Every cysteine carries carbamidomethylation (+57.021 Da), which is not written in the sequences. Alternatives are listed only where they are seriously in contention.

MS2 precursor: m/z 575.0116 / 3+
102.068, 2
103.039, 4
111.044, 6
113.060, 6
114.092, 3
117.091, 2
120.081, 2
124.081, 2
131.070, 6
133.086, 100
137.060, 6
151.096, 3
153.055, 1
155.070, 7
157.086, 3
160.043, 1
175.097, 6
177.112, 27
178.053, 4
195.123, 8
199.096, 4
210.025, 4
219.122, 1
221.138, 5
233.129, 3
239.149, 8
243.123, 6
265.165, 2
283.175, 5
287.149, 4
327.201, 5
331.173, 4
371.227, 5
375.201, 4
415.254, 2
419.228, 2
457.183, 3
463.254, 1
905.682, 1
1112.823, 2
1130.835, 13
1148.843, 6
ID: LLAKGVSHLLSSQLTR (prob. 0.60)
Measured neutral mass: 1722.013 Da
Peak annotations: none made

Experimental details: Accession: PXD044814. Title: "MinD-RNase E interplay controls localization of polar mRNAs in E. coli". The analysed material came from Escherichia coli. Sample conditions: strain: chi1488 (minicell-producing); material: minicells (cell poles); extract: anti-GFP pull-down of MS2-GFP-bound RNA, on-bead tryptic digest. Digestion of the proteins employed trypsin. The experiment used Q Exactive Plus as its mass spectrometer. The peak lists were processed by MaxQuant, which moves fragments of known charge to their 1+ m/z.